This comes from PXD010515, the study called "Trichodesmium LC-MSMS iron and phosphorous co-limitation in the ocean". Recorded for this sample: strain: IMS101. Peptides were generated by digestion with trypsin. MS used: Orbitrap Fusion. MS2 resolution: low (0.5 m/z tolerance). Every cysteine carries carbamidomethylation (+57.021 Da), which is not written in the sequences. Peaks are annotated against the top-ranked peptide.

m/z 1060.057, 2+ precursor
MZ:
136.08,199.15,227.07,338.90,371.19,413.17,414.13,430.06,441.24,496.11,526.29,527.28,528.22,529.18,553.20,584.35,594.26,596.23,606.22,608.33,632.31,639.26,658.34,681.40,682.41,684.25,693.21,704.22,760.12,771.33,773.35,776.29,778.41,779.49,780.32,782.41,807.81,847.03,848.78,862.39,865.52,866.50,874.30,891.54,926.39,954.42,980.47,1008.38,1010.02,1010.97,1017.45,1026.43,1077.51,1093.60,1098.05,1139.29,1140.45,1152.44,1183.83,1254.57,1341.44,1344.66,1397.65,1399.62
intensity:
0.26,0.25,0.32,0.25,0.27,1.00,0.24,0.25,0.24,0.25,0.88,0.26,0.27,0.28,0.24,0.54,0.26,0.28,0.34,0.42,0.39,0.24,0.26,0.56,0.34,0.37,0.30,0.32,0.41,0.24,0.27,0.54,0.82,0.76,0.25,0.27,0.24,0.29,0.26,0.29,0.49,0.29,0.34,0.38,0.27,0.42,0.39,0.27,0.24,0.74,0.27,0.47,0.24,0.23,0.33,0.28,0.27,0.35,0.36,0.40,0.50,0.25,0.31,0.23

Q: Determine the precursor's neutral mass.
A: Result 2118.099 Da; calc: (m/z − 1.00728) × 2.

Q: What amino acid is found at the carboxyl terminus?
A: K (lysine).

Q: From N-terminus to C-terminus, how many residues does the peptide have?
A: 19 amino acid residues.

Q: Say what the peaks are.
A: y5+ (584.35); y6+ (681.40); y7+ (778.41); y8+ (865.52); y9+ (980.47); y10+ (1093.60); b4+ (413.17); b5+ (526.29); b6+ (639.26); b7+ (776.29); b9+ (1026.43); b11+ (1254.57); y3-NH3+ (371.19); b9-H2O+ (1008.38); imm(Y) (136.08); b4+ 13C (414.13); b5+ 13C (527.28); y8+ 13C (866.50)

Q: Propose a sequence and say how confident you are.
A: (-17.03)-QTAEIIHSYLDSPPPVQIK
Match confidence: 99%
Lower-ranked matches: n/a

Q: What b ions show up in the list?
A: b4, b5, b6, b7, b9 and b11.

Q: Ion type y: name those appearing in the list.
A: y5, y6, y7, y8, y9 and y10.